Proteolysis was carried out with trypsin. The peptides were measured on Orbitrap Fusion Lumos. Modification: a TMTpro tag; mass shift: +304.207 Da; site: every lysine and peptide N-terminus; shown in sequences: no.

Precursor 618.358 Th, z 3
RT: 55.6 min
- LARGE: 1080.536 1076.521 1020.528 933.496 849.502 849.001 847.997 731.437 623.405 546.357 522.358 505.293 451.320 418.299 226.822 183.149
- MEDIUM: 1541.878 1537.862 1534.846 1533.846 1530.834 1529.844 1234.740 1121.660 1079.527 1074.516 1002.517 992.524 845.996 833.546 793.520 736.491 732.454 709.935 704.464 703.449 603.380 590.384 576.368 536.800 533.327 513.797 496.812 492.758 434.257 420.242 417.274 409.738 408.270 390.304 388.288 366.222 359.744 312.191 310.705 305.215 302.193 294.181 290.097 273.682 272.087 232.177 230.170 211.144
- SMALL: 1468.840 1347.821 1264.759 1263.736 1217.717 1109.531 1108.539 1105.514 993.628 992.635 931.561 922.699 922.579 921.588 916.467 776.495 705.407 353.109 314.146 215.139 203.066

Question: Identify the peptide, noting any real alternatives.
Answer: IQGQSDSPLTAK (high)

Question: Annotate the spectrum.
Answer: 451.320: y1+ +K; 522.358: y2+ +A; 623.405: y3+ +T; 736.491: y4+ +L; 833.546: y5+ +P; 417.274: y5++; 418.299: b1+ +I; 546.357: b2+ +Q; 603.380: b3+ +G; 731.437: b4+ +Q; 933.496: b6+ +SD; 1020.528: b7+ +S; 359.744: y4-H2O++; 408.270: y5-H2O++; 916.467: b6-NH3+; 1002.517: b7-H2O+; 390.304: a1+; 183.149: int(PL-CO); 203.066: int(SD); 211.144: int(PL); 215.139: int(LT); 272.087: int(SDS-H2O); 290.097: int(SDS); 294.181: int(PLT-H2O); 312.191: int(PLT); 314.146: int(QGQ); 305.215: whole tag

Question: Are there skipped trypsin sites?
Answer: No.